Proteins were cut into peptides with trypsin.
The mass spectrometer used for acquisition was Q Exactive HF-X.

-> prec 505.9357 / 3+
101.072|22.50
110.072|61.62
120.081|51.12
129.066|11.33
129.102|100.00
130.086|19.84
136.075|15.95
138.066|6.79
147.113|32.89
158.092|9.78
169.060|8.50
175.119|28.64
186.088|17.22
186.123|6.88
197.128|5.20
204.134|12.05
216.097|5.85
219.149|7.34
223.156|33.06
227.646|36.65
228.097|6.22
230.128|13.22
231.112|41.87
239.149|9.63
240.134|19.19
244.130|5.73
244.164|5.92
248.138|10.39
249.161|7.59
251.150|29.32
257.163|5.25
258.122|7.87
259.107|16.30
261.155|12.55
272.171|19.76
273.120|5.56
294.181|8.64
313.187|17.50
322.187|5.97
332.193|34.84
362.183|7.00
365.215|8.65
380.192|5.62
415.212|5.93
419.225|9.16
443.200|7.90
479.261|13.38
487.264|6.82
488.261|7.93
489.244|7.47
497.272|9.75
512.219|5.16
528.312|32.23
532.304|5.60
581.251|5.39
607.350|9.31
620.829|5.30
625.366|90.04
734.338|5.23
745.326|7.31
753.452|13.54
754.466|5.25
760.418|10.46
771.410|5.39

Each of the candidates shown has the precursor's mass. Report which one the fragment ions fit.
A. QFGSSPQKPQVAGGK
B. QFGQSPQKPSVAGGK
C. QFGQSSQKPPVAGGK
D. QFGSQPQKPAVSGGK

Option C. b and y ions matched: 5 for A, 5 for B, 9 for C and 4 for D.

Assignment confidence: 0.99
Annotation:
- y1-H2O, 129.102
- y7, 625.366
- imm. F, 120.081
- y4, 332.193
- y1, 147.113
- y6, 528.312
- a1, 101.072
- y1-NH3, 130.086
- y7++, 313.187
- int. AGG, 186.088
- b2-NH3, 259.107
- y8, 753.452
- int. PPVAGG, 479.261
- y3, 261.155
- y2, 204.134
- a2, 248.138
- int. PPVA, 365.215
- int. PPV, 294.181
- b4-H2O, 443.200
- b2-H2O, 258.122
- b7-H2O, 745.326
- y2-H2O, 186.123
- y3-NH3, 244.130
- int. GQS, 273.120
- y13++, 620.829